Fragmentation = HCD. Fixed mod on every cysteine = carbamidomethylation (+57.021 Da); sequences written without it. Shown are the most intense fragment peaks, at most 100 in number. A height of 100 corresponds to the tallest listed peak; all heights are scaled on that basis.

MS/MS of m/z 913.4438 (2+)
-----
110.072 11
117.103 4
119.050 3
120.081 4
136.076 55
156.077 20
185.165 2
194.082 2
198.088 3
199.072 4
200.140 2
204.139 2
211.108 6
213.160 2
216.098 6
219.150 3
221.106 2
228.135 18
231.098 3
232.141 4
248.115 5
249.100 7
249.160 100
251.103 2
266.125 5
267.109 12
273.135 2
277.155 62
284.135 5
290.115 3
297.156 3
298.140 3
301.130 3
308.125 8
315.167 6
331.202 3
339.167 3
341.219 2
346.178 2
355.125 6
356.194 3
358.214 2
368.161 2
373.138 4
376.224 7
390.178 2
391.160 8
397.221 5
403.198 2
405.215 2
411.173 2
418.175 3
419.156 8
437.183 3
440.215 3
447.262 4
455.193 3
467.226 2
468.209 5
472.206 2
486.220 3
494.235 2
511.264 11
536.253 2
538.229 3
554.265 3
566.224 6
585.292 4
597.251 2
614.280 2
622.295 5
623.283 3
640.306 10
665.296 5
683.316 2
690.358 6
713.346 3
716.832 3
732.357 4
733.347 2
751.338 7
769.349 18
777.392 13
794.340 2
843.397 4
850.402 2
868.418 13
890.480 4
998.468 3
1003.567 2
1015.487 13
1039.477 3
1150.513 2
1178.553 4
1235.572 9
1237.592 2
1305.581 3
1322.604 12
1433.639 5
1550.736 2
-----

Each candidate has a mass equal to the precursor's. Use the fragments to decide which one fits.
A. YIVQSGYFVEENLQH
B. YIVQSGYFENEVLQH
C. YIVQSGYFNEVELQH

A, peptide YIVQSGYFVEENLQH.

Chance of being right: 0.99
Ions assigned: 156.077 = y1+ | 284.135 = y2+ | 397.221 = y3+ | 511.264 = y4+ | 640.306 = y5+ | 769.349 = y6+ | 868.418 = y7+ | 1015.487 = y8+ | 1178.553 = y9+ | 1235.572 = y10+ | 1322.604 = y11+ | 277.155 = b2+ | 376.224 = b3+ | 266.125 = y2-H2O+ | 267.109 = y2-NH3+ | 494.235 = y4-NH3+ | 622.295 = y5-H2O+ | 623.283 = y5-NH3+ | 751.338 = y6-H2O+ | 850.402 = y7-H2O+ | 998.468 = y8-NH3+ | 1305.581 = y11-NH3+ | 1433.639 = y12-NH3+ | 716.832 = y12-H2O++ | 358.214 = b3-H2O+ | 249.160 = a2+ | 185.165 = int IV-CO | 198.088 = int QS-H2O | 200.140 = int VQ-CO | 213.160 = int IV | 216.098 = int QS | 228.135 = int VQ | 290.115 = int SGY-H2O | 297.156 = int VQS-H2O | 308.125 = int SGY | 315.167 = int VQS | 341.219 = int IVQ | 355.125 = int EEN-H2O | 356.194 = int NLQ | 368.161 = int GYF | 373.138 = int EEN | 455.193 = int SGYF | 472.206 = int VEEN | 486.220 = int EENL | 110.072 = imm. H | 120.081 = imm. F | 136.076 = imm. Y